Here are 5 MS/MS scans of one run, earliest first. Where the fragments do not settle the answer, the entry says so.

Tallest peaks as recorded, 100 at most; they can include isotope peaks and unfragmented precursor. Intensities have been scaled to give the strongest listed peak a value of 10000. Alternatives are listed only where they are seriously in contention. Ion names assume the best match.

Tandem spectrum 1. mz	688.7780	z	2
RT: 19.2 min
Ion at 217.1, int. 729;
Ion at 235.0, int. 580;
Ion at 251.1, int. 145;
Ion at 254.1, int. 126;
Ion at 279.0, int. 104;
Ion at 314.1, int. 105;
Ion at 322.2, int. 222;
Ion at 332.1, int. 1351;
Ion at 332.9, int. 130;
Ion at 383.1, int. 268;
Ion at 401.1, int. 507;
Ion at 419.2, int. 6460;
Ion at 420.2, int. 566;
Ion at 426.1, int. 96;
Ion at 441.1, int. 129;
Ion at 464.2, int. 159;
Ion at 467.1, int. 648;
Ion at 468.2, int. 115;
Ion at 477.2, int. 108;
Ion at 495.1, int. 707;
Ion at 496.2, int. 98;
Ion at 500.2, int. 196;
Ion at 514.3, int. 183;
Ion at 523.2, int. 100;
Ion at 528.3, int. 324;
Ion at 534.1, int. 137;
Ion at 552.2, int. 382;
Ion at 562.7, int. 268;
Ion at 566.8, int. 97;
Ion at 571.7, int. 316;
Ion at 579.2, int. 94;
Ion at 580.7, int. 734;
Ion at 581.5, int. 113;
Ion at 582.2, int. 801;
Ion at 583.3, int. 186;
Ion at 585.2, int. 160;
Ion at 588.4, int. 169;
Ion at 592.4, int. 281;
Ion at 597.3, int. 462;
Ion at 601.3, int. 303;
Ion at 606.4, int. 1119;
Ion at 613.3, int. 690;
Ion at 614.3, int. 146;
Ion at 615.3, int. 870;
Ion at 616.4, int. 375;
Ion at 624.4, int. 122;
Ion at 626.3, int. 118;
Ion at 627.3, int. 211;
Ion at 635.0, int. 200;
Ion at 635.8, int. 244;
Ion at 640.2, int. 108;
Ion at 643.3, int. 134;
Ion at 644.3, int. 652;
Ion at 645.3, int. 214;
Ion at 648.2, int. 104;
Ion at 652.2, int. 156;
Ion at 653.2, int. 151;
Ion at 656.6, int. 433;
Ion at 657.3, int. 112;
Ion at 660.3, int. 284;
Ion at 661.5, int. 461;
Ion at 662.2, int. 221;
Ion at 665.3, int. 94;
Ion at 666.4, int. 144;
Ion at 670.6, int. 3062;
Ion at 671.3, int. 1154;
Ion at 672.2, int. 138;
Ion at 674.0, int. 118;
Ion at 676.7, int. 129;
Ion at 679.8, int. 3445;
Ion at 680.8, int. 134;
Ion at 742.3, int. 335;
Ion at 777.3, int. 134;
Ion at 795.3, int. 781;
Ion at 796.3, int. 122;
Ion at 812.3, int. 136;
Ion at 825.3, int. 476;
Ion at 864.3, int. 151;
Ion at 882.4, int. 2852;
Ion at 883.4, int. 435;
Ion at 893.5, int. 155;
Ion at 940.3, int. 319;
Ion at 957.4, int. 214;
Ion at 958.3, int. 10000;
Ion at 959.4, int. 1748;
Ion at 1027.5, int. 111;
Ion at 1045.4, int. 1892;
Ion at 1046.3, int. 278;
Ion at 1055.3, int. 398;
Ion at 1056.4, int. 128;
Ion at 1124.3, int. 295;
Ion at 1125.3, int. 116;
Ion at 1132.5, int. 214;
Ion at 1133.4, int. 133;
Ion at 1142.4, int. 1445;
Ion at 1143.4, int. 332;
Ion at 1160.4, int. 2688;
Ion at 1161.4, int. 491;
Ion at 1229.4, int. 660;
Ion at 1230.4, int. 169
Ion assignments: 235.0: y2 +SE, 322.2: y3 +S, 419.2: y4 +P, 582.2: y5 +Y, 825.3: y7 +KD, 882.4: y8 +G, 1045.4: y9 +Y, 1160.4: y10 +D, 580.7: y10^2, 332.1: b3 +SED, 495.1: b4 +Y, 552.2: b5 +G, 795.3: b7 +KD, 958.3: b8 +Y, 1055.3: b9 +P, 1142.4: b10 +S, 1229.4: b11 +S, 615.3: b11^2, 401.1: y4-18, 940.3: b8-18, 1124.3: b10-18, 606.4: b11-18^2, 467.1: a4, 679.8: precursor-18^2, 420.2: y4 M+1, 496.2: b4 M+1, 583.3: y5 M+1, 796.3: b7 M+1, 883.4: y8 M+1, 959.4: b8 M+1, 1046.3: y9 M+1, 1056.4: b9 M+1, 1161.4: y10 M+1, 1230.4: b11 M+1
Leading candidate: SEDYGKDYPSSE, confident
Theoretical neutral mass: 1375.5416 Da
Stretches of unproven order: S1-E2, K6-D7

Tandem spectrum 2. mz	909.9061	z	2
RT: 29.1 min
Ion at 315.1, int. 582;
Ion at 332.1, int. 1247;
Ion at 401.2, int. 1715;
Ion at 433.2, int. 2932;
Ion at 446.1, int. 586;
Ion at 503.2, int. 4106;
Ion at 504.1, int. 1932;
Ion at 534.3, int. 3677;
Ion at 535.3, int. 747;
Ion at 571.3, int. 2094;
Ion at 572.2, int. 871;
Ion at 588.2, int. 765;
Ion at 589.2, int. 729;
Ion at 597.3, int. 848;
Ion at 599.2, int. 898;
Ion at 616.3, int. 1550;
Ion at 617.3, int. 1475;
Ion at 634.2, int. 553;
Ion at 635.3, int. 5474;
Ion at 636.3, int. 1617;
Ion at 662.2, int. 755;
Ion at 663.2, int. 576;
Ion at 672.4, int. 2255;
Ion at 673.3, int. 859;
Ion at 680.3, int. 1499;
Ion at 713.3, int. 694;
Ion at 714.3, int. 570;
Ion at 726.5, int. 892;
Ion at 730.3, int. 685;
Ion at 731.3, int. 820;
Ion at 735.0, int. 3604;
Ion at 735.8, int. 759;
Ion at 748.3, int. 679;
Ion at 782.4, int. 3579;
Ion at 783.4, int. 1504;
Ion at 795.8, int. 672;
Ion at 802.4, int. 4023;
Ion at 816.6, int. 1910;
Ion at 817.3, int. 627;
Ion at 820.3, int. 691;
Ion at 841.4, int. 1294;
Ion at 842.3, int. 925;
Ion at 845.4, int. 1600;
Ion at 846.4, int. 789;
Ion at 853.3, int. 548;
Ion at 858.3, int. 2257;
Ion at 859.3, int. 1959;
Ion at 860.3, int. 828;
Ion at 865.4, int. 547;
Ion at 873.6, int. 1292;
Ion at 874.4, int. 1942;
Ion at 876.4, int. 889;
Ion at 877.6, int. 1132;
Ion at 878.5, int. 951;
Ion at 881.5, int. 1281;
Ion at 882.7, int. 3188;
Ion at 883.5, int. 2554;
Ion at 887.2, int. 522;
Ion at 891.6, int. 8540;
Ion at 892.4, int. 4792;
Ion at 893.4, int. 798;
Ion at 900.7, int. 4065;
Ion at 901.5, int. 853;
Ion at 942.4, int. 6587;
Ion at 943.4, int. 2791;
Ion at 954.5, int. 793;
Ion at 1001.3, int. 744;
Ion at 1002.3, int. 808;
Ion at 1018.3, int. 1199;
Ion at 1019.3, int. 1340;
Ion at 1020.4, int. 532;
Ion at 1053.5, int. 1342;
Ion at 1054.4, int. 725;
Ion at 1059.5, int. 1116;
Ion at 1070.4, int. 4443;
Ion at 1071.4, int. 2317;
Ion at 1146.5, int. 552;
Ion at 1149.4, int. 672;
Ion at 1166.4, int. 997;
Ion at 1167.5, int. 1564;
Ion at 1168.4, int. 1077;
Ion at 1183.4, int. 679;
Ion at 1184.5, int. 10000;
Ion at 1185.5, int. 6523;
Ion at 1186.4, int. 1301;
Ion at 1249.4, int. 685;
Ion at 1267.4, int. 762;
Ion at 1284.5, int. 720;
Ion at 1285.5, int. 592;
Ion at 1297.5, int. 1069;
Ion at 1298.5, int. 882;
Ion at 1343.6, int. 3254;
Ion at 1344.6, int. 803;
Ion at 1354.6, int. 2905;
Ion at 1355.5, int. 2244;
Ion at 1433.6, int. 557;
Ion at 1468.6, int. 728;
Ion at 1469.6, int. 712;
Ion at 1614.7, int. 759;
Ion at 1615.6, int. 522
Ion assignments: 433.2: y4, 534.3: y5 +T, 635.3: y6 +T, 782.4: y7 +F, 942.4: y8 +C(cam), 1070.4: y9 +Q, 1184.5: y10 +N, 1297.5: y11 +L, 1354.6: y12 +G, 735.0: y13^2 +N, 816.6: y14^2 +Y, 634.2: b6, 748.3: b7 +N, 876.4: b8 +Q, 1183.4: b10 +C(cam)F, 1284.5: b11 +T, 315.1: y3-17, 1053.5: y9-17, 1167.5: y10-17, 446.1: b4-18, 503.2: b5-18, 616.3: b6-18, 730.3: b7-18, 731.3: b7-17, 858.3: b8-18, 1018.3: b9-18, 1019.3: b9-17, 1267.4: b11-17, 332.1: y3 or b3-18, 900.7: precursor-18^2, 535.3: y5 M+1, 636.3: y6 M+1, 783.4: y7 M+1, 943.4: y8 M+1, 1020.4: b9-17 M+1, 1054.4: y9-17 M+1, 1071.4: y9 M+1, 1168.4: y10-17 M+1, 1185.5: y10 M+1, 1285.5: b11 M+1, 1298.5: y11 M+1, 1355.5: y12 M+1
Leading candidate: EGYNGLNQC(cam)FTTTQGK at M+1, tentative; EGYNGLNQ(deam)C(cam)FTTTQGK, doubtful

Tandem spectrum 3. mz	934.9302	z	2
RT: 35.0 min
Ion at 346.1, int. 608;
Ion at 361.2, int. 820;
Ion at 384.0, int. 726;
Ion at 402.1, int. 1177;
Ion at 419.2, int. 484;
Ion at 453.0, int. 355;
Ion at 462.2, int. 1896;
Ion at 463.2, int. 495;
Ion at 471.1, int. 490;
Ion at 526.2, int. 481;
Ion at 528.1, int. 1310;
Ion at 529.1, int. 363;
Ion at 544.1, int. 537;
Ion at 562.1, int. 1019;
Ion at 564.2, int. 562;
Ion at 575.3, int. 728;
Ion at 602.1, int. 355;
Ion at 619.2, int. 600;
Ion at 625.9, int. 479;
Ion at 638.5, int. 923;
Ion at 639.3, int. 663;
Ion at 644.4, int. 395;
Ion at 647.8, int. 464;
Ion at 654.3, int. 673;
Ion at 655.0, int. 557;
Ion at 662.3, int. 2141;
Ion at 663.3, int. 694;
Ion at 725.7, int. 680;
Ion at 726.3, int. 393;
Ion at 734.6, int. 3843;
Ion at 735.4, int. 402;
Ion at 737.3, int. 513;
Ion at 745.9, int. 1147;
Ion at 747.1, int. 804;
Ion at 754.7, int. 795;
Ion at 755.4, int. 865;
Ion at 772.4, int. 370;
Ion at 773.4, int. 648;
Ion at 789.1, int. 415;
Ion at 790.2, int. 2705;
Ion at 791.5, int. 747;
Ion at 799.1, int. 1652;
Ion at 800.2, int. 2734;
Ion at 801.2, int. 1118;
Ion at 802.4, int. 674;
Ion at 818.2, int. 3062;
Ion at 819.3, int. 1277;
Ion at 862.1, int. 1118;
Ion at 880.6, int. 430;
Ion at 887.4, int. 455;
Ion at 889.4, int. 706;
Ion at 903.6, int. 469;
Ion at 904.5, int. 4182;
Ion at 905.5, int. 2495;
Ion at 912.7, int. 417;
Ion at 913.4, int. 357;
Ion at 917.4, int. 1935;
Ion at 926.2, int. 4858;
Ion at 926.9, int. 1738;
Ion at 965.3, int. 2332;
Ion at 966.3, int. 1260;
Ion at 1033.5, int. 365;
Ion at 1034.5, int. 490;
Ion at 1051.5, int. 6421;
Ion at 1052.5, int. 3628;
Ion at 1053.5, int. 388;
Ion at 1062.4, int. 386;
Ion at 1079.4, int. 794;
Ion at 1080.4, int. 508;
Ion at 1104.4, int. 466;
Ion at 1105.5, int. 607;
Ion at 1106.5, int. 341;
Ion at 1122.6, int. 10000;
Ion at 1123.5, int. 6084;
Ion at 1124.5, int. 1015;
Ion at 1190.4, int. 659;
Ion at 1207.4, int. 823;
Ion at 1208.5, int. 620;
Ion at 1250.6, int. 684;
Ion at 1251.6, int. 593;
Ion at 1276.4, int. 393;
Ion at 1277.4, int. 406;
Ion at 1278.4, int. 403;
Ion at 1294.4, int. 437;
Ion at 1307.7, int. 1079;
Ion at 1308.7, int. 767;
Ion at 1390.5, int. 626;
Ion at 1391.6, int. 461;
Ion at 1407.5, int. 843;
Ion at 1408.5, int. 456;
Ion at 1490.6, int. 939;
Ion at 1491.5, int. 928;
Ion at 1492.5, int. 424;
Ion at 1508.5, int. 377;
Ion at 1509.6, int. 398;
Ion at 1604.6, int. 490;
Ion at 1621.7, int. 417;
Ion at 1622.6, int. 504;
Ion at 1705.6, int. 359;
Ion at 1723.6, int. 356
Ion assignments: 361.2: y3 +LTK, 462.2: y4 +T, 575.3: y5 +L, 662.3: y6 +S, 904.5: y8 +NQ, 1051.5: y9 +F, 526.2: y9^2, 1122.6: y10 +A, 1250.6: y11 +K, 625.9: y11^2, 1307.7: y12 +G, 654.3: y12^2, 734.6: y13^2 +C(cam), 799.1: y14^2 +E, 402.1: b3 +C(pyrocam)EE, 562.1: b4 +C(cam), 619.2: b5 +G, 818.2: b7 +KA, 965.3: b8 +F, 1079.4: b9 +N, 1207.4: b10 +Q, 1294.4: b11 +S, 1407.5: b12 +L, 1508.5: b13 +T, 1621.7: b14 +L, 862.1: b15^2 +T, 644.4: y6-18, 772.4: y7-18, 773.4: y7-17, 887.4: y8-17, 1033.5: y9-18, 1034.5: y9-17, 1105.5: y10-17, 384.0: b3-18, 544.1: b4-18, 800.2: b7-18, 1062.4: b9-17, 1190.4: b10-17, 1276.4: b11-18, 1277.4: b11-17, 1390.5: b12-17, 1490.6: b13-18, 745.9: b13-18^2, 1604.6: b14-17, 1705.6: b15-17, 790.2: a7, 926.2: precursor-18^2, 926.9: precursor-17^2, 463.2: y4 M+1, 663.3: y6 M+1, 819.3: b7 M+1, 905.5: y8 M+1, 966.3: b8 M+1, 1052.5: y9 M+1, 1080.4: b9 M+1, 1106.5: y10-17 M+1, 1123.5: y10 M+1, 1208.5: b10 M+1, 1251.6: y11 M+1, 1278.4: b11-17 M+1, 1308.7: y12 M+1, 1391.6: b12-17 M+1, 1408.5: b12 M+1, 1491.5: b13-18 M+1, 1509.6: b13 M+1, 1622.6: b14 M+1
Leading candidate: C(pyrocam)EEC(cam)GKAFNQSLTLTK, leaning

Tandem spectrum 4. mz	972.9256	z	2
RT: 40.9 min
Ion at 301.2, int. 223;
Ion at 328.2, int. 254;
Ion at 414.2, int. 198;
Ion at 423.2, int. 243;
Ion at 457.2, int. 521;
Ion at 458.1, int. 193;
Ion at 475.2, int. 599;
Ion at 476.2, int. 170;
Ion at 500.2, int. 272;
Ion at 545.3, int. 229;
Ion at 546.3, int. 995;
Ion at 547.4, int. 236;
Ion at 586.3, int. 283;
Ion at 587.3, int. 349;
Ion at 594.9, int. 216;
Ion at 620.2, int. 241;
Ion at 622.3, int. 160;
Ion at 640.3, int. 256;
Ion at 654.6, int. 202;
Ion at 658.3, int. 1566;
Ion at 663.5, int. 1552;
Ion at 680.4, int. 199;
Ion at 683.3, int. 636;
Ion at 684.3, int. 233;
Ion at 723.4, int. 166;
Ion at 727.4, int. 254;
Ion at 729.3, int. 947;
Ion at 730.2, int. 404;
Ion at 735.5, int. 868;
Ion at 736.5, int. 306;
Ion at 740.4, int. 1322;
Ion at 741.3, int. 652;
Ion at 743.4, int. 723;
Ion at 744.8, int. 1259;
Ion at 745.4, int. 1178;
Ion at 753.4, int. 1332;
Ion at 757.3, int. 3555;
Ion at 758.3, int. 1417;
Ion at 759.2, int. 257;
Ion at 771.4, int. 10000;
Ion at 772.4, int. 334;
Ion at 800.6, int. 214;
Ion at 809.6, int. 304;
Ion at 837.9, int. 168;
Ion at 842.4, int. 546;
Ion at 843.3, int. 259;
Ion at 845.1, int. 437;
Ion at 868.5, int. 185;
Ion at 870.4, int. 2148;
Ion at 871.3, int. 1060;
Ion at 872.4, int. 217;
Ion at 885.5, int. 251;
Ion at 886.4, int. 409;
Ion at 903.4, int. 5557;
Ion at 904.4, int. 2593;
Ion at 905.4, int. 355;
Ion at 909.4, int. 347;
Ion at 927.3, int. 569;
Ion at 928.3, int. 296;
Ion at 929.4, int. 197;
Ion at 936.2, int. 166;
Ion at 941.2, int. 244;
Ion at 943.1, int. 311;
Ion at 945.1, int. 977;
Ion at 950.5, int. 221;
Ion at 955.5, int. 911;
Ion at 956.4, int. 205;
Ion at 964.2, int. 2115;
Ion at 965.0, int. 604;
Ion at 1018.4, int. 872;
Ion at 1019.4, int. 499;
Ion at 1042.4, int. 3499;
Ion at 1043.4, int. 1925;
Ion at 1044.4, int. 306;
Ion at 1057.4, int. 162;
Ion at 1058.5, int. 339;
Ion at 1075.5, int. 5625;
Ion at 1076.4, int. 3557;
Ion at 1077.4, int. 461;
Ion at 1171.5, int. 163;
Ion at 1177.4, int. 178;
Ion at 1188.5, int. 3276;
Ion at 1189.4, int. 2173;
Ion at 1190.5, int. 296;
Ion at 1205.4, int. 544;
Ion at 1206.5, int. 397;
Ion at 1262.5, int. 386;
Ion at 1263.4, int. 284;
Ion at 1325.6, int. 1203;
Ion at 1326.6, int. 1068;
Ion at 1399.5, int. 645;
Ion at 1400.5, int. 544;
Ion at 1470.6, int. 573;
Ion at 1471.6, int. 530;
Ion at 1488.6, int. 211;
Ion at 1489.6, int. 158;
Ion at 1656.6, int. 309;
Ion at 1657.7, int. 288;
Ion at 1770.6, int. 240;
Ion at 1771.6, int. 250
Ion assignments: 475.2: y3 +WNR, 546.3: y4 +A, 683.3: y5 +H, 740.4: y6 +G, 903.4: y7 +Y, 1018.4: y8 +D, 1075.5: y9 +G, 1188.5: y10 +L, 594.9: y10^2, 1325.6: y11 +H, 663.5: y11^2, 1488.6: y12 +Y, 744.8: y12^2, 845.1: y14^2 +AE, 328.2: b3 +C(pyrocam)LA, 620.2: b5 +EY, 757.3: b6 +H, 870.4: b7 +L, 927.3: b8 +G, 1042.4: b9 +D, 1205.4: b10 +Y, 1262.5: b11 +G, 1399.5: b12 +H, 1470.6: b13 +A, 1656.6: b14 +W, 1770.6: b15 +N, 885.5: y7-18, 886.4: y7-17, 1058.5: y9-17, 1171.5: y10-17, 909.4: b8-18, 729.3: a6, 842.4: a7, 964.2: precursor-18^2, 476.2: y3 M+1, 547.4: y4 M+1, 684.3: y5 M+1, 741.3: y6 M+1, 758.3: b6 M+1, 871.3: b7 M+1, 904.4: y7 M+1, 928.3: b8 M+1, 1019.4: y8 M+1, 1043.4: b9 M+1, 1076.4: y9 M+1, 1189.4: y10 M+1, 1206.5: b10 M+1, 1263.4: b11 M+1, 1326.6: y11 M+1, 1400.5: b12 M+1, 1489.6: y12 M+1, 1657.7: b14 M+1, 1771.6: b15 M+1
Leading candidate: C(pyrocam)LAEYHLGDYGHAWNR, leaning

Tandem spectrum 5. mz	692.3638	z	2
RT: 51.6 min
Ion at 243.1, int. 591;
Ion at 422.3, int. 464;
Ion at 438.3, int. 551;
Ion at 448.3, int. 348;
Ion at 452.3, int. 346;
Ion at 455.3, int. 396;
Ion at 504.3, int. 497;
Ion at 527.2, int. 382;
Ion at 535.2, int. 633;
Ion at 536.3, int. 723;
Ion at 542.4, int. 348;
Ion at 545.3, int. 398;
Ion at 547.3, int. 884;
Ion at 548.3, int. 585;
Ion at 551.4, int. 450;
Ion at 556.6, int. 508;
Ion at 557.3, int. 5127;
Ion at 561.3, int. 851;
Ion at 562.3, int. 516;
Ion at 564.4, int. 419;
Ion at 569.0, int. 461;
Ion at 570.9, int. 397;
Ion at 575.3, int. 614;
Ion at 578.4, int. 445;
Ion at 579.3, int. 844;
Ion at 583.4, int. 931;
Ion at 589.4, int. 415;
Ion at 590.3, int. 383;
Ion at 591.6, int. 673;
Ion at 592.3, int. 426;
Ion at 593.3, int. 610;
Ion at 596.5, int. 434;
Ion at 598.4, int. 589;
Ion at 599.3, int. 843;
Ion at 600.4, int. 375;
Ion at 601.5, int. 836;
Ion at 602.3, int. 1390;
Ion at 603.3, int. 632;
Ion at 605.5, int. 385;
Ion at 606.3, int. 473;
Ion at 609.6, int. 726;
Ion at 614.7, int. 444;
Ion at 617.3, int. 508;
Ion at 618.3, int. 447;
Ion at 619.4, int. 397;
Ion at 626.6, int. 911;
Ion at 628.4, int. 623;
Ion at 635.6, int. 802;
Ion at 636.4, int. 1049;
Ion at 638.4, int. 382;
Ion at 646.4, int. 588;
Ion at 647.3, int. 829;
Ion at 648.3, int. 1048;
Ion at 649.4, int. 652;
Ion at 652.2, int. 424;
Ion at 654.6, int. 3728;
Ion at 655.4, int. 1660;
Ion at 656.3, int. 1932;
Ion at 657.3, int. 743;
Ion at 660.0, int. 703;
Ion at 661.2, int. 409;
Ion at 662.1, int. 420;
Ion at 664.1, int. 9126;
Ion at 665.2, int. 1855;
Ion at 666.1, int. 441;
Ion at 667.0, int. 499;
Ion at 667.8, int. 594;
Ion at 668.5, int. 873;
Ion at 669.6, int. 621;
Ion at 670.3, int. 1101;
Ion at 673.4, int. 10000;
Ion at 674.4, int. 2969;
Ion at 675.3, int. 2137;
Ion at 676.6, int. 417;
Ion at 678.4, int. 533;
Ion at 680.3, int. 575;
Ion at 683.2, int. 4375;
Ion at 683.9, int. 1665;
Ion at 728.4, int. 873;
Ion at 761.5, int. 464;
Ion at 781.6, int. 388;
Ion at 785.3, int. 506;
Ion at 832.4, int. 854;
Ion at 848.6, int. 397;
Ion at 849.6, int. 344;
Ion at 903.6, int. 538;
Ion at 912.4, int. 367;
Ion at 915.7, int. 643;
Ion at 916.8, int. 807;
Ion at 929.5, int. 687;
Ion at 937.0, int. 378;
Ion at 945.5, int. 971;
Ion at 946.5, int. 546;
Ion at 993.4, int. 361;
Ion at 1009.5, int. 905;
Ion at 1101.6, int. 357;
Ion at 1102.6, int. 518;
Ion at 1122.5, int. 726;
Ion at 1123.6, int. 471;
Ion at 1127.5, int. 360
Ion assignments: 656.3: y6, 785.3: y7 +E, 929.5: y9 +GS, 455.3: b4, 599.3: b6 +GS, 728.4: b7 +E, 1009.5: b10 +PAL, 243.1: y2-18, 638.4: y6-18, 912.4: y9-17, 683.2: precursor-18^2, 600.4: b6 M+1, 657.3: y6 M+1
Leading candidate: MLPLGSEPALNEL, doubtful

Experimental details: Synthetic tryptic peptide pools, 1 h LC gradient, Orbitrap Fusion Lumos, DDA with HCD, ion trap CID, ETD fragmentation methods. Tandem mass spectra were obtained by CID. Fragments were measured at unit resolution, so match them within 0.5 m/z. No biological sample was used; the peptides were synthesised.